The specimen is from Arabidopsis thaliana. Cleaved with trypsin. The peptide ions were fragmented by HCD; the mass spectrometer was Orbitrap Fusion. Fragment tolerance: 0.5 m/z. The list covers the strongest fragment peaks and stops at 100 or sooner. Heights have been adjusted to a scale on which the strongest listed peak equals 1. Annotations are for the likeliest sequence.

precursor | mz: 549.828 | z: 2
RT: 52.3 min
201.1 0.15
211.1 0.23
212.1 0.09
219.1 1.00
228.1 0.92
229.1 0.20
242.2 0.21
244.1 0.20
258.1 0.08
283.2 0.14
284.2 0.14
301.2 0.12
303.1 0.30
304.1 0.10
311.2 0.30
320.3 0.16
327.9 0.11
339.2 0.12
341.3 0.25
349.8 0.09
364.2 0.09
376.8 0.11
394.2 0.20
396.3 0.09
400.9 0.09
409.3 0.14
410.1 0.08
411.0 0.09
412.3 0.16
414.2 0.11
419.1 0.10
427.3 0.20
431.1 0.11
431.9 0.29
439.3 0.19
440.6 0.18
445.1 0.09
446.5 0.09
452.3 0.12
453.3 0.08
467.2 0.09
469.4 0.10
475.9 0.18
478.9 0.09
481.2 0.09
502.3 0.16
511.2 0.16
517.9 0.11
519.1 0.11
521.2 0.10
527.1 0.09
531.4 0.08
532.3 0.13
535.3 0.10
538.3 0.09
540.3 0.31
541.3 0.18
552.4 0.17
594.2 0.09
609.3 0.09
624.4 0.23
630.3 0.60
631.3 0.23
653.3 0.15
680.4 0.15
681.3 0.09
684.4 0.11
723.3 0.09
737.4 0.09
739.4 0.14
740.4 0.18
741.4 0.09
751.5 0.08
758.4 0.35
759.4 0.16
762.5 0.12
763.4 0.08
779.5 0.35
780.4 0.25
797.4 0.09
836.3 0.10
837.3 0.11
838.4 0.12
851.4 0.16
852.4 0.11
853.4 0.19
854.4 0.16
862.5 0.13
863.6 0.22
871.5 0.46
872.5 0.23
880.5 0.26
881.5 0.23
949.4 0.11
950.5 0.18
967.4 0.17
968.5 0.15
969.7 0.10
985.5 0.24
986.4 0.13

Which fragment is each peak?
{"y2-H2O+": 201.1, "b2-NH3+": 211.1, "y2+": 219.1, "b2+": 228.1, "b3+": 341.3, "y4+": 419.1, "b4-NH3+": 452.3, "y7+": 630.3, "y7+ M+1": 631.3, "b7+": 680.4, "y8-H2O+": 740.4, "y8+": 758.4, "y8+ M+1": 759.4, "b8-NH3+": 762.5, "b8+": 779.5, "b9-H2O+": 862.5, "y9+": 871.5, "y9+ M+1": 872.5, "b9+": 880.5, "b10-NH3+": 950.5, "y10+": 985.5, "y10+ M+1": 986.4}

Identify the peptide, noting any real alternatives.
  LNLKPGGVTSL, very strong, 99%

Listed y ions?
y2, y4, y7, y8, y9 and y10.

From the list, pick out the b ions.
b2, b3, b7, b8 and b9.